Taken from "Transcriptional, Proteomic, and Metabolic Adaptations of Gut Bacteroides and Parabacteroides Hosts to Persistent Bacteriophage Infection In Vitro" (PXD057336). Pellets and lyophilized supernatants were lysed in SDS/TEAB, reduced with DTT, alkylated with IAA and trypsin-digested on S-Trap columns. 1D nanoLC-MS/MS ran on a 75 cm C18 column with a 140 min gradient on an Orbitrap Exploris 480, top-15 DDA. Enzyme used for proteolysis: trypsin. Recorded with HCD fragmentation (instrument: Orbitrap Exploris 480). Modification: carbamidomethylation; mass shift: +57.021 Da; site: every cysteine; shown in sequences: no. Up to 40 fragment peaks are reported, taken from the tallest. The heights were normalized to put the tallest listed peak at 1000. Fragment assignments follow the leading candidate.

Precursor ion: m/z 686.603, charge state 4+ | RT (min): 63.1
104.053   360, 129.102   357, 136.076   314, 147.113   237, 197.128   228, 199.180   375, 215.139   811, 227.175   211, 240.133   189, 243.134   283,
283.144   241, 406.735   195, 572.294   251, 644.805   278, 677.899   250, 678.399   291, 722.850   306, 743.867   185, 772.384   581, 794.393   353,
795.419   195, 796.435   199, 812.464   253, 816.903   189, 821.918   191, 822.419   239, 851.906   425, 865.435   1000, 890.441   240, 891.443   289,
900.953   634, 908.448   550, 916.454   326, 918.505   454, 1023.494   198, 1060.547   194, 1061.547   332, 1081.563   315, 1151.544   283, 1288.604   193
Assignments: y18++ (865.435), y19++ (900.953), y16++ (772.384), int(II-CO) (199.180), immonium M (104.053), y1-H2O (129.102), immonium Y (136.076), y15++ (722.850), y12 (1151.544), y13++ (644.805), b8 (812.464), y17++ M+1 (822.419), y1 (147.113), int(II) (227.175), y21++ (1023.494), b8++ (406.735), y13 (1288.604), y17++ (821.918), b2-NH3 (240.133)
Rank 1: QKAGSIINMASVVGVHGNAGQANYAASK [90%]
Modified residues: none
Intensity explained: 49%
Neutral mass: 2742.383 Da